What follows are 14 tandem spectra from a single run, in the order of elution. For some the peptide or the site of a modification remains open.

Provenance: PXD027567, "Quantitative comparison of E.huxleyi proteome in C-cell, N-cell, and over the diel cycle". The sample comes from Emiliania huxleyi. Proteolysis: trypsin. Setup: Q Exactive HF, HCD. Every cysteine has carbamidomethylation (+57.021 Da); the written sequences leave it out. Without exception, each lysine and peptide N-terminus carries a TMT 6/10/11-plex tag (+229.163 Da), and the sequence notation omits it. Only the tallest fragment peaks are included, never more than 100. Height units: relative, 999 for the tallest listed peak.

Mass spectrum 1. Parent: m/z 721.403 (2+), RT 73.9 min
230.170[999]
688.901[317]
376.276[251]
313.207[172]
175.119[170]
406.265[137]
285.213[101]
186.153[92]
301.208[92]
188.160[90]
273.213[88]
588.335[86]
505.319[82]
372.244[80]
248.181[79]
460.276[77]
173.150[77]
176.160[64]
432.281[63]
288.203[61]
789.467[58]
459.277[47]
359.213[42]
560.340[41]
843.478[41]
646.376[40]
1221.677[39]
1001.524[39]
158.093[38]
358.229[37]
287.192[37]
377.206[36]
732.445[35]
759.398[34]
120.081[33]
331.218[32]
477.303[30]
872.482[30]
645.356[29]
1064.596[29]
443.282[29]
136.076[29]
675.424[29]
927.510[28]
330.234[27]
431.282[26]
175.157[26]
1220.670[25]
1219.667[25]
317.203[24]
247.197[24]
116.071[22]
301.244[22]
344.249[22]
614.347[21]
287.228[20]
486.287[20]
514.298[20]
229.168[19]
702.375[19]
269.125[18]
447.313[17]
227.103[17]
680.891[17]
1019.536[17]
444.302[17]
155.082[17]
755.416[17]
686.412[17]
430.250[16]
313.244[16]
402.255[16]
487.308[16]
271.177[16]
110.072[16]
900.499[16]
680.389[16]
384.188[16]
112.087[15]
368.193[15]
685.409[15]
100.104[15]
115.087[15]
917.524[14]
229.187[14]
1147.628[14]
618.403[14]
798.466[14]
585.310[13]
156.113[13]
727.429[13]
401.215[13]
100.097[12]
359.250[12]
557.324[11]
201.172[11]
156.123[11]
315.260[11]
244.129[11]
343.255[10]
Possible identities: {"M[+15.9949]FQGGGIEK with an M+1 precursor": "90%"}
Matched peaks: 376.276 = y1, 505.319 = y2, 618.403 = y3, 675.424 = y4, 732.445 = y5, 789.467 = y6, 917.524 = y7, 1064.596 = y8, 377.206 = b1, 359.250 = y1-NH3, 487.308 = y2-H2O, 900.499 = y7-NH3, 460.276 = b2-CH4SO, 588.335 = b3-CH4SO, 645.356 = b4-CH4SO, 702.375 = b5-CH4SO, 759.398 = b6-CH4SO, 872.482 = b7-CH4SO, 1001.524 = b8-CH4SO, 688.901 = parent-CH4SO++, 120.081 = immonium F, 230.170 = whole tag

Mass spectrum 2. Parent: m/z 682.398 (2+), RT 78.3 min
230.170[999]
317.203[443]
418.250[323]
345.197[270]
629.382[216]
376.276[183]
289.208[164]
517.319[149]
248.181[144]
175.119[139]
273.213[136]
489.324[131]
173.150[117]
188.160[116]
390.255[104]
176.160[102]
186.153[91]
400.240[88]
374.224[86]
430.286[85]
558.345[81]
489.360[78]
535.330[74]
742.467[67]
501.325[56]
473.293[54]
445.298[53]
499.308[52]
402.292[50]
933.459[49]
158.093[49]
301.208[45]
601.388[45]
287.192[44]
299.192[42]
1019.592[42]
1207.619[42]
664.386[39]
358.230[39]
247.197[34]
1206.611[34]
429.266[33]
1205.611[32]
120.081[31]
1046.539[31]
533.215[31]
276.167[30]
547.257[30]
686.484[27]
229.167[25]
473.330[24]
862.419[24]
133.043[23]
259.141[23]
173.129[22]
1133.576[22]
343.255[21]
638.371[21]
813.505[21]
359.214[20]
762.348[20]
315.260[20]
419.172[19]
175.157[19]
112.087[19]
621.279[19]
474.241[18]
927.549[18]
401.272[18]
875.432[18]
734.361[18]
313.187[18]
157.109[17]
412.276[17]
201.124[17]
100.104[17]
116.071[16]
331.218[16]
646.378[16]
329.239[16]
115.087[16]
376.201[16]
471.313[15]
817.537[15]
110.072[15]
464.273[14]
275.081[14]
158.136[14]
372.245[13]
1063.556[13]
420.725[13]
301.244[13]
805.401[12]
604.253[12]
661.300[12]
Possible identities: {"N[+0.9840]SDNTLIK": "70%"}
Matched peaks: 376.276 = y1, 489.360 = y2, 817.537 = y5, 1019.592 = y7, 345.197 = b1, 547.257 = b3, 661.300 = b4, 762.348 = b5, 875.432 = b6, 317.203 = a1, 230.170 = whole tag

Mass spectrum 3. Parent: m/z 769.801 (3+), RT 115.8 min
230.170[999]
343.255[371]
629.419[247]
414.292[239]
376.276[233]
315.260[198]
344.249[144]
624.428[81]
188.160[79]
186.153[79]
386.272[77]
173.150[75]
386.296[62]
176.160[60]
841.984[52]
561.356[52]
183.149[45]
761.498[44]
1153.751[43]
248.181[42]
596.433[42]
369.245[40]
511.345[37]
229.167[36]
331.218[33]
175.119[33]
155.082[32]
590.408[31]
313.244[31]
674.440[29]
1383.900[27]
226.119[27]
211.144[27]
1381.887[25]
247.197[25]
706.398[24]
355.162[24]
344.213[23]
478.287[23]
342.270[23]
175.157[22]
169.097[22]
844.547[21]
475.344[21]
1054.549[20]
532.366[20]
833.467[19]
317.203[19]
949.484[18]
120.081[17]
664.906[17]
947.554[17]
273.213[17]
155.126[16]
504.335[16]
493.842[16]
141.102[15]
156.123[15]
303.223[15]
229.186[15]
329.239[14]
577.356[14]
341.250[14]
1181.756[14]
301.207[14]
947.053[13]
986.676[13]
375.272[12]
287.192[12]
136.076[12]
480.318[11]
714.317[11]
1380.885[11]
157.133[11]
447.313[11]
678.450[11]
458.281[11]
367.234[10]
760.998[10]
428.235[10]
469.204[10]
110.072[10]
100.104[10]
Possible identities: {"LAPLPGAENNNKPGVK with an M+1 precursor": "99%"}
Matched peaks: 376.276 = y1, 475.344 = y2, 532.366 = y3, 629.419 = y4, 986.676 = y5, 493.842 = y5++, 664.906 = y8++, 841.984 = y12++, 947.053 = y14++, 343.255 = b1, 414.292 = b2, 511.345 = b3, 624.428 = b4, 833.467 = y12-NH3++, 315.260 = a1, 386.296 = a2, 596.433 = a4, 226.119 = internal PGA, 355.162 = internal PGAE, 469.204 = internal PGAEN, 230.170 = whole tag, 947.554 = y14++ M+1

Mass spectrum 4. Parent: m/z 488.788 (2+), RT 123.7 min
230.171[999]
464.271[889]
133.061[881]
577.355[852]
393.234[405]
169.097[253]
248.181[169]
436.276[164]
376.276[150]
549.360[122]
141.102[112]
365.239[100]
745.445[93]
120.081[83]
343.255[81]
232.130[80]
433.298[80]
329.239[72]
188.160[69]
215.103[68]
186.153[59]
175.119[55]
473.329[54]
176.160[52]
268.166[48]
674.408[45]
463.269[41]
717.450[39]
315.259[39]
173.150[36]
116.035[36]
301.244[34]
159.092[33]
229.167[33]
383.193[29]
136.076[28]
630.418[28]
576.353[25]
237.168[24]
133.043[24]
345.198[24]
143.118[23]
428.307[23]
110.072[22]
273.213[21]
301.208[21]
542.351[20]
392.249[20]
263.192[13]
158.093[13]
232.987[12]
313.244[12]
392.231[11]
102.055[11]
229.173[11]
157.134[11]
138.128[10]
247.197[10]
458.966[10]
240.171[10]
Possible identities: {"YAIPAVN": "98%"}
Matched peaks: 133.061 = y1, 232.130 = y2, 393.234 = b1, 464.271 = b2, 577.355 = b3, 674.408 = b4, 745.445 = b5, 116.035 = y1-NH3, 215.103 = y2-NH3, 383.193 = y4-NH3, 365.239 = a1, 436.276 = a2, 549.360 = a3, 717.450 = a5, 141.102 = internal PA-CO, 169.097 = internal PA, 268.166 = internal PAV, 136.076 = immonium Y, 230.171 = whole tag

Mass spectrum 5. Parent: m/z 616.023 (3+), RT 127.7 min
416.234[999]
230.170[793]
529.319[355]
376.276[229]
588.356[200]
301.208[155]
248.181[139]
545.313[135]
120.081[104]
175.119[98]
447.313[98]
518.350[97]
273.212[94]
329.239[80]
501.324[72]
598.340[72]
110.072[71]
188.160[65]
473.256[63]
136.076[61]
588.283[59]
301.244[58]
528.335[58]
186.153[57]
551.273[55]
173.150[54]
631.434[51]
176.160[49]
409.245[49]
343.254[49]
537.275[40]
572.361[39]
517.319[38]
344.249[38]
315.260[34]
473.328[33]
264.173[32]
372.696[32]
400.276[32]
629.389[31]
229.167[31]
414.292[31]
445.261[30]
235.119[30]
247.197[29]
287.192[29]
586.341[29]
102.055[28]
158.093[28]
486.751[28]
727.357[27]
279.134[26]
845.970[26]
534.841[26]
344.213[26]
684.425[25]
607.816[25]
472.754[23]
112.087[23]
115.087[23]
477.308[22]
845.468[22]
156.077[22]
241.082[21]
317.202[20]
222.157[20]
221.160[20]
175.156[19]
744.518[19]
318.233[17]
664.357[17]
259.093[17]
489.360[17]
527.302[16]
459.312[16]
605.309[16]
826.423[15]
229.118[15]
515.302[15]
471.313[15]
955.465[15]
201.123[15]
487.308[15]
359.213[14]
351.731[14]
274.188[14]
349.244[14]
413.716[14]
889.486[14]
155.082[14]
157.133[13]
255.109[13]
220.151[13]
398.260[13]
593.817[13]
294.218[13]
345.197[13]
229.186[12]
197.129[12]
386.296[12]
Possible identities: {"GGEDRVEEIIAAK with an M+1 precursor": "99%"}
Matched peaks: 376.276 = y1, 447.313 = y2, 518.350 = y3, 631.434 = y4, 744.518 = y5, 629.389 = y9++, 287.192 = b1, 344.213 = b2, 473.256 = b3, 588.283 = b4, 372.696 = b5++, 486.751 = b7++, 551.273 = b8++, 607.816 = b9++, 664.357 = b10++, 501.324 = y3-NH3, 727.357 = b5-NH3, 826.423 = b6-NH3, 413.716 = b6-NH3++, 955.465 = b7-NH3, 445.261 = a3, 102.055 = immonium E, 112.087 = immonium R-NH3, 230.170 = whole tag

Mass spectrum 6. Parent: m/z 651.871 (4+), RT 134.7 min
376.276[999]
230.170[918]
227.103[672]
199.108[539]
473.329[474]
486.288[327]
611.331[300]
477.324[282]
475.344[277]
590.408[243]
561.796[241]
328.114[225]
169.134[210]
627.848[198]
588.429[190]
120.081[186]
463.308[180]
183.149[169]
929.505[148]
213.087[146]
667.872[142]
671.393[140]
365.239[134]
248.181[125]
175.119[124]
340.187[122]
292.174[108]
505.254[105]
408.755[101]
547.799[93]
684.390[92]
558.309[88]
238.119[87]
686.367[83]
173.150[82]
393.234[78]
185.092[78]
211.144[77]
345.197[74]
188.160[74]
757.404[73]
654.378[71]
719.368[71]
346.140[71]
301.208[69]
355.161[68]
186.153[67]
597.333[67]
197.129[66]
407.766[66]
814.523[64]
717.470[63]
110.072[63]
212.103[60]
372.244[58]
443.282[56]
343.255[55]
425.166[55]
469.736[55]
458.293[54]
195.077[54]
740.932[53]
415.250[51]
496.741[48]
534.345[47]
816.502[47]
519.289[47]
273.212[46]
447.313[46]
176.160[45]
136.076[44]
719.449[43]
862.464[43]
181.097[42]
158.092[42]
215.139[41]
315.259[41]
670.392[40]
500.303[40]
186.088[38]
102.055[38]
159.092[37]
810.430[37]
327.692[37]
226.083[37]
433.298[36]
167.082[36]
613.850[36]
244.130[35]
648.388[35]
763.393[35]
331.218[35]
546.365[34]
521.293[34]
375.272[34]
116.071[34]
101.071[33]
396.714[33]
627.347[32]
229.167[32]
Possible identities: {"DGNRHEALVLPEQTPELVK with an M+1 precursor": "99%"}
Matched peaks: 376.276 = y1, 475.344 = y2, 588.429 = y3, 717.470 = y4, 814.523 = y5, 407.766 = y5++, 458.293 = y6++, 345.197 = b1, 469.736 = b6++, 505.254 = b7++, 561.796 = b8++, 611.331 = b9++, 667.872 = b10++, 496.741 = b7-NH3++, 340.187 = internal LPE, 355.161 = internal PEQ, 101.071 = immonium Q, 102.055 = immonium E, 110.072 = immonium H, 230.170 = whole tag

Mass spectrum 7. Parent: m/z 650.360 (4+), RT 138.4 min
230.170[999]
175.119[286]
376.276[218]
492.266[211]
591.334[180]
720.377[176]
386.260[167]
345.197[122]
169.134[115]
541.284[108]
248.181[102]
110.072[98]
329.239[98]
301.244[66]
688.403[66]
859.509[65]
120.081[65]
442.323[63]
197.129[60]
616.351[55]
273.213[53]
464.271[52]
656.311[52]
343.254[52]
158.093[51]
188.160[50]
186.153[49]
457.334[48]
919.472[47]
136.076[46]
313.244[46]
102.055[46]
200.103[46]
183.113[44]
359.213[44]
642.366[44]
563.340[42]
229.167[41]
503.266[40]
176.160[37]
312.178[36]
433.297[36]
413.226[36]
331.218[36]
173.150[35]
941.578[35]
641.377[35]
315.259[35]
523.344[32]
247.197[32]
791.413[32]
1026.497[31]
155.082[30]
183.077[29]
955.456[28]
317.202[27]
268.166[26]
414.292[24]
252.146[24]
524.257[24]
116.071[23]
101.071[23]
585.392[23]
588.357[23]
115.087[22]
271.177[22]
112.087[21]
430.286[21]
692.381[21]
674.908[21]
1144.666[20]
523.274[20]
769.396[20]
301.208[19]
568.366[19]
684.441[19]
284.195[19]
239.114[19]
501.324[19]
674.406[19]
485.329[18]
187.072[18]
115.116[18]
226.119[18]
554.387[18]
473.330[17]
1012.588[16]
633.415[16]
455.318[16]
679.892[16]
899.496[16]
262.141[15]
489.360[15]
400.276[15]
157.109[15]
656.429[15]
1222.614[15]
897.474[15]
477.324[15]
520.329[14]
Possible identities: {"DFVEAQVKPVAGELDQTHR with an M+1 precursor": "99%"}
Matched peaks: 175.119 = y1, 312.178 = y2, 413.226 = y3, 541.284 = y4, 656.311 = y5, 769.396 = y6, 955.456 = y8, 1026.497 = y9, 1222.614 = y11, 345.197 = b1, 492.266 = b2, 591.334 = b3, 720.377 = b4, 791.413 = b5, 919.472 = b6, 688.403 = b8++, 157.109 = y1-H2O, 158.093 = y1-NH3, 523.274 = y4-H2O, 524.257 = y4-NH3, 262.141 = y4-H2O++, 679.892 = b8-NH3++, 317.202 = a1, 464.271 = a2, 563.340 = a3, 692.381 = a4, 268.166 = internal PVA, 554.387 = internal VKP, 585.392 = internal QVK, 656.429 = internal AQVK, 101.071 = immonium Q, 102.055 = immonium E, 110.072 = immonium H, 112.087 = immonium R-NH3, 120.081 = immonium F, 230.170 = whole tag

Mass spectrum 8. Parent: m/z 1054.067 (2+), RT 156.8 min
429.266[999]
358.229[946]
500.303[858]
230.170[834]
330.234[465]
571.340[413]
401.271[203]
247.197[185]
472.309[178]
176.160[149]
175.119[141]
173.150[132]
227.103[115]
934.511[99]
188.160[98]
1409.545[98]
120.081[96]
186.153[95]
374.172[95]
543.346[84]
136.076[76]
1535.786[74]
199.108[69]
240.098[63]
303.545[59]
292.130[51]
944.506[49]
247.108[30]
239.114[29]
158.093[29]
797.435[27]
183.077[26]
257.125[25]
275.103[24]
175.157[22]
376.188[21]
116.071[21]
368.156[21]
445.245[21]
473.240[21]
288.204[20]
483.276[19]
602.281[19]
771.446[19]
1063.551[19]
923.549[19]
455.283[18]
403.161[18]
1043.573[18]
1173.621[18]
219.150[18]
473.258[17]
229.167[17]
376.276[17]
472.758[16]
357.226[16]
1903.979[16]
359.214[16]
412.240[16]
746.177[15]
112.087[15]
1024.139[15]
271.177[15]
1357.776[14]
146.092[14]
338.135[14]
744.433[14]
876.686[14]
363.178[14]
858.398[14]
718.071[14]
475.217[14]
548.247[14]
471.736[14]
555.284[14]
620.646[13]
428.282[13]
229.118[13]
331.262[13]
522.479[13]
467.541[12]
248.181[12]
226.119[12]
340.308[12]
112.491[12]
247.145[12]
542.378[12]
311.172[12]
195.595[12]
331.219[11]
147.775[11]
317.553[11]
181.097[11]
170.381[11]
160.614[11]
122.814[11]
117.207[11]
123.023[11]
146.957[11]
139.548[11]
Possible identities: {"QAAAPEFVEYQQQVLR with an M+1 precursor": "99%"}
Matched peaks: 175.119 = y1, 288.204 = y2, 771.446 = y6, 934.511 = y7, 1063.551 = y8, 1535.786 = y12, 358.229 = b1, 429.266 = b2, 500.303 = b3, 571.340 = b4, 797.435 = b6, 944.506 = b7, 1043.573 = b8, 158.093 = y1-NH3, 271.177 = y2-NH3, 412.240 = b2-NH3, 483.276 = b3-NH3, 330.234 = a1, 401.271 = a2, 472.309 = a3, 543.346 = a4, 199.108 = internal PE-CO, 219.150 = internal FV-CO, 227.103 = internal PE, 229.118 = internal VE, 247.145 = internal FV, 257.125 = internal QQ, 292.130 = internal YQ, 311.172 = internal AAAP, 374.172 = internal PEF, 376.188 = internal EFV, 473.240 = internal PEFV, 548.247 = internal YQQQ, 602.281 = internal PEFVE, 112.087 = immonium R-NH3, 120.081 = immonium F, 136.076 = immonium Y, 230.170 = whole tag

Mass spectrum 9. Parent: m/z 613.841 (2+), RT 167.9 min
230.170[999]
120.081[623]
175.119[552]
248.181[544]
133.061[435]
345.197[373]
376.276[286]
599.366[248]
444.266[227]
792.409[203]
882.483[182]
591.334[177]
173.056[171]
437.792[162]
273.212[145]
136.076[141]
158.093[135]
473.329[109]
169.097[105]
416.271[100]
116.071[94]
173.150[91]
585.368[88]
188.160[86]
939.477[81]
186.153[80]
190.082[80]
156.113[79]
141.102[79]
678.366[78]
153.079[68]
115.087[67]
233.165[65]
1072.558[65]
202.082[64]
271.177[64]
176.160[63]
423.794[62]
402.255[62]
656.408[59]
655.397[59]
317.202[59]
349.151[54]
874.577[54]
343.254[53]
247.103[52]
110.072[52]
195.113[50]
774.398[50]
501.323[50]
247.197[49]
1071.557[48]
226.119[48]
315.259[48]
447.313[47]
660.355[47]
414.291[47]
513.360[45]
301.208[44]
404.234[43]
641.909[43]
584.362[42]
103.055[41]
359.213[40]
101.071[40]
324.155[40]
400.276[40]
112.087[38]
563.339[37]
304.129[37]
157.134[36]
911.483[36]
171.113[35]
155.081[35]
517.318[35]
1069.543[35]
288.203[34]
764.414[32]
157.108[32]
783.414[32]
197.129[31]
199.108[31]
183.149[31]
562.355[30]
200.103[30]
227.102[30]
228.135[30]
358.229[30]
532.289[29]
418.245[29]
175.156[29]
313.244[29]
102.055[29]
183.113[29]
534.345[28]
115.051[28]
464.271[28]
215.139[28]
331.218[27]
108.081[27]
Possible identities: {"DVFSNFIR": "99%"}
Matched peaks: 175.119 = y1, 288.203 = y2, 783.414 = y6, 882.483 = y7, 345.197 = b1, 444.266 = b2, 591.334 = b3, 678.366 = b4, 792.409 = b5, 939.477 = b6, 157.108 = y1-H2O, 158.093 = y1-NH3, 271.177 = y2-NH3, 418.245 = y3-NH3, 532.289 = y4-NH3, 660.355 = b4-H2O, 774.398 = b5-H2O, 317.202 = a1, 416.271 = a2, 563.339 = a3, 764.414 = a5, 911.483 = a6, 349.151 = internal FSN, 112.087 = immonium R-NH3, 120.081 = immonium F, 230.170 = whole tag

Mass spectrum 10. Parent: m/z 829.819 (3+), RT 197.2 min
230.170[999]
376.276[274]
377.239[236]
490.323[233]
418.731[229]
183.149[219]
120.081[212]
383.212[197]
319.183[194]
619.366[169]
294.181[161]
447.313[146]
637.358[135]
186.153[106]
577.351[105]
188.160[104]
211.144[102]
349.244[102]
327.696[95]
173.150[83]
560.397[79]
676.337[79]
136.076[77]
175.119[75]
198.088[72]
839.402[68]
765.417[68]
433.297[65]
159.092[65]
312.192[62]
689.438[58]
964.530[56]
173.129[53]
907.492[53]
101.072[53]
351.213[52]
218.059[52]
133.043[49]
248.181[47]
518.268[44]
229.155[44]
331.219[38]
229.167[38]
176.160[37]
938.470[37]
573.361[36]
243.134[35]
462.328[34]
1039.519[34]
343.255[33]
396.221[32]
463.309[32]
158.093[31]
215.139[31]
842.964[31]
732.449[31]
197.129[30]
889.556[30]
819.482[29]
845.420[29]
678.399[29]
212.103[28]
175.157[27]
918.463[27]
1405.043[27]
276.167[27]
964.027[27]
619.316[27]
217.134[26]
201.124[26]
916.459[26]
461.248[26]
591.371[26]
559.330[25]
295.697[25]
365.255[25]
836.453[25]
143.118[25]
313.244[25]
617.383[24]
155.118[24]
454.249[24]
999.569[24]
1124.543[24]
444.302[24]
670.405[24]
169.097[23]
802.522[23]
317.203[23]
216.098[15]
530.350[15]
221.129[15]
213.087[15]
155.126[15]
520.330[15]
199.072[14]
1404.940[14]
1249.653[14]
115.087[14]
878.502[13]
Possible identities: {"FLELSYKEESIEIAK with an M+1 precursor": "99%"}
Matched peaks: 376.276 = y1, 447.313 = y2, 560.397 = y3, 689.438 = y4, 802.522 = y5, 889.556 = y6, 377.239 = b1, 490.323 = b2, 619.366 = b3, 732.449 = b4, 819.482 = b5, 670.405 = b7++, 842.964 = b10++, 964.027 = b12++, 964.530 = b6-H2O, 349.244 = a1, 462.328 = a2, 591.371 = a3, 120.081 = immonium F, 136.076 = immonium Y, 230.170 = whole tag

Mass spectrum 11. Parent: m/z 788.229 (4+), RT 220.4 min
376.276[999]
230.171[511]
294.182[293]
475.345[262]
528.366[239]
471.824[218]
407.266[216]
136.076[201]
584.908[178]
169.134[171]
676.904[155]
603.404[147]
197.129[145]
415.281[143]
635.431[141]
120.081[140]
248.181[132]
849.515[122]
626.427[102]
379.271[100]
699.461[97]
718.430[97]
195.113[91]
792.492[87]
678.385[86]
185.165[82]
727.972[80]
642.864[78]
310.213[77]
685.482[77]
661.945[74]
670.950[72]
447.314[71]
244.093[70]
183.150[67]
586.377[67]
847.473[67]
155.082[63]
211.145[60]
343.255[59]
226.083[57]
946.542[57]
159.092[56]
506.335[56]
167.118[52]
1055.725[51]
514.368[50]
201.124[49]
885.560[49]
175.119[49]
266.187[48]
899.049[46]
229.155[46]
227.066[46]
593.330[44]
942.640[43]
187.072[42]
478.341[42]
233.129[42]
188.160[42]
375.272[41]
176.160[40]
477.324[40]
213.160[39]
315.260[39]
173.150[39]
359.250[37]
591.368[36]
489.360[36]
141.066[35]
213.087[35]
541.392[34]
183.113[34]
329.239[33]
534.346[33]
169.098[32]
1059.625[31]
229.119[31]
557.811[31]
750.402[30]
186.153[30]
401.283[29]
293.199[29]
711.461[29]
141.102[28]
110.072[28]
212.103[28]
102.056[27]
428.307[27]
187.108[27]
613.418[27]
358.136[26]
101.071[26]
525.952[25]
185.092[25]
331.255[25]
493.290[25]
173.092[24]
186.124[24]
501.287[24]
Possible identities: {"IKELIITAGGENVPPVLVEDQVK with an M+1 precursor": "99%"}
Matched peaks: 376.276 = y1, 475.345 = y2, 603.404 = y3, 718.430 = y4, 847.473 = y5, 946.542 = y6, 1059.625 = y7, 676.904 = y10++, 343.255 = b1, 415.281 = b3++, 942.640 = b4, 471.824 = b4++, 1055.725 = b5, 528.366 = b5++, 584.908 = b6++, 635.431 = b7++, 670.950 = b8++, 699.461 = b9++, 727.972 = b10++, 792.492 = b11++, 849.515 = b12++, 899.049 = b13++, 359.250 = y1-NH3, 586.377 = y3-NH3, 626.427 = b7-H2O++, 661.945 = b8-H2O++, 315.260 = a1, 155.082 = internal TA-H2O, 167.118 = internal PP-CO, 169.134 = internal VP-CO, 173.092 = internal TA, 185.165 = internal VL-CO, 187.072 = internal GE, 195.113 = internal PP, 197.129 = internal VP, 201.124 = internal VE-CO, 213.160 = internal VL, 226.083 = internal EN-H2O, 229.119 = internal VE, 244.093 = internal EN, 294.182 = internal VPP, 310.213 = internal PVL, 358.136 = internal GGEN, 407.266 = internal PPVL, 506.335 = internal PPVLV, 101.071 = immonium Q, 102.056 = immonium E, 230.171 = whole tag

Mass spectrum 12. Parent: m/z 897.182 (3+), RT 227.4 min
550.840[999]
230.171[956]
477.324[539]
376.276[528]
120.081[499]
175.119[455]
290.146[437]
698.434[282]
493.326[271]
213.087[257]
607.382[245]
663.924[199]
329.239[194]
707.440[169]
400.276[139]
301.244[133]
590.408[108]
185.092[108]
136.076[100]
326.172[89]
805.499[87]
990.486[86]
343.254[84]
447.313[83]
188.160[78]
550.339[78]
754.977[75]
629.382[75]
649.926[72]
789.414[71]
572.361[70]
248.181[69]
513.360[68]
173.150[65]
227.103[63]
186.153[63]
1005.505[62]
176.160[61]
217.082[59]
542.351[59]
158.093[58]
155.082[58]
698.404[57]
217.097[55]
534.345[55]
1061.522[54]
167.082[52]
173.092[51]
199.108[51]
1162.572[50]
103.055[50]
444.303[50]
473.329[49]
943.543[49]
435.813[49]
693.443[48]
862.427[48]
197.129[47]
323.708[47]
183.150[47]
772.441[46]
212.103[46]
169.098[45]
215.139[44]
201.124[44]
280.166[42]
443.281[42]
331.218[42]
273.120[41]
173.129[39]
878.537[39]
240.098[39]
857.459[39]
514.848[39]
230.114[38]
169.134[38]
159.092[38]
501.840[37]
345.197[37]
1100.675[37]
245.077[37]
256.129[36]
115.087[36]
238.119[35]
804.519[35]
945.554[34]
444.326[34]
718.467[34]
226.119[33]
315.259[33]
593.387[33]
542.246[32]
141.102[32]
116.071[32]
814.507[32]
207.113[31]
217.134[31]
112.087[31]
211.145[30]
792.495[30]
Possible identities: {"VALKDDLLSLTAGAATTALDDR with an M+1 precursor": "99%"}
Matched peaks: 175.119 = y1, 290.146 = y2, 862.427 = y8, 990.486 = y10, 1061.522 = y11, 1162.572 = y12, 329.239 = b1, 400.276 = b2, 513.360 = b3, 435.813 = b4++, 493.326 = b5++, 1100.675 = b6, 550.840 = b6++, 607.382 = b7++, 663.924 = b8++, 707.440 = b9++, 814.507 = b11++, 878.537 = b13++, 158.093 = y1-NH3, 273.120 = y2-NH3, 698.434 = b9-H2O++, 754.977 = b10-H2O++, 805.499 = b11-H2O++, 301.244 = a1, 212.103 = internal TAG-H2O, 230.114 = internal TAG, 112.087 = immonium R-NH3, 230.171 = whole tag

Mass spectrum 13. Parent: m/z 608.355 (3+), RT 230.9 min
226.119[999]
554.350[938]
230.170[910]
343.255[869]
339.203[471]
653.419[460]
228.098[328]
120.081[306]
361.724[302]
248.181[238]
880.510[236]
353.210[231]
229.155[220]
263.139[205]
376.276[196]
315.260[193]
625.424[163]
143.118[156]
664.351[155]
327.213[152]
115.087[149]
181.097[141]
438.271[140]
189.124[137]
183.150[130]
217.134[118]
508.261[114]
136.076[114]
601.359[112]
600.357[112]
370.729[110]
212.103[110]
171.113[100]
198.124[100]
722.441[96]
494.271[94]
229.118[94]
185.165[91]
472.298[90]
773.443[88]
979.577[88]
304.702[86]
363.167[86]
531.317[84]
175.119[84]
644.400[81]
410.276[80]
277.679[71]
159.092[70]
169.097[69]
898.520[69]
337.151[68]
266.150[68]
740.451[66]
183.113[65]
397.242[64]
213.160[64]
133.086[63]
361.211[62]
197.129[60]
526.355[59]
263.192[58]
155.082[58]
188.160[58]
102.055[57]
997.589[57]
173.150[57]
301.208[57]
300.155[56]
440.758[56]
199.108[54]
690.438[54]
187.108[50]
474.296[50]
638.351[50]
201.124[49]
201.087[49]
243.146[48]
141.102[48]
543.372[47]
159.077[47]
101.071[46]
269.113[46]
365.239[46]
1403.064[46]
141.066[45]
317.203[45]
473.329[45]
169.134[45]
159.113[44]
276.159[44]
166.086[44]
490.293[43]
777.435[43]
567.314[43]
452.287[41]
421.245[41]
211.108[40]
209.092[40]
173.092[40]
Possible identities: {"LPNVSASVPQLVEAVA": "99%"}
Matched peaks: 189.124 = y2, 601.359 = y6, 494.271 = y15+++, 343.255 = b1, 554.350 = b3, 653.419 = b4, 740.451 = b5, 898.520 = b7, 997.589 = b8, 171.113 = y2-H2O, 722.441 = b5-H2O, 880.510 = b7-H2O, 979.577 = b8-H2O, 315.260 = a1, 526.355 = a3, 625.424 = a4, 300.155 = internal VEA, 339.203 = internal PQL, 438.271 = internal VPQL, 567.314 = internal PQLVE, 638.351 = internal PQLVEA, 101.071 = immonium Q, 102.055 = immonium E, 230.170 = whole tag

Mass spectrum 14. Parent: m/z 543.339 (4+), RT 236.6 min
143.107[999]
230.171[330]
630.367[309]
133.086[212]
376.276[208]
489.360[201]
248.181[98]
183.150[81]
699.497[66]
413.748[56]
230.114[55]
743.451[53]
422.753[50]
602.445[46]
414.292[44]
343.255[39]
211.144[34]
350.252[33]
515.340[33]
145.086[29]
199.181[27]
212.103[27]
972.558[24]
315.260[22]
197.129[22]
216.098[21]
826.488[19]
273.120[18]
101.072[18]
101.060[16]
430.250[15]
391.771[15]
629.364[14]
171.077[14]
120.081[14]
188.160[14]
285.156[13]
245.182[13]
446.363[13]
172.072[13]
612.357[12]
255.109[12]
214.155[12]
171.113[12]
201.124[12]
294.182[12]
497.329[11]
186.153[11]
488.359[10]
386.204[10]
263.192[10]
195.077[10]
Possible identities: {"IATDITQLIGNTPLLK with an M+1 precursor": "99%"}
Matched peaks: 376.276 = y1, 489.360 = y2, 245.182 = y2++, 602.445 = y3, 699.497 = y4, 350.252 = y4++, 343.255 = b1, 414.292 = b2, 515.340 = b3, 630.367 = b4, 743.451 = b5, 972.558 = b7, 391.771 = y5-H2O++, 497.329 = b3-H2O, 612.357 = b4-H2O, 826.488 = b6-H2O, 315.260 = a1, 255.109 = internal GNT-H2O, 273.120 = internal GNT, 285.156 = internal IGN, 386.204 = internal IGNT, 101.072 = immonium Q, 230.171 = whole tag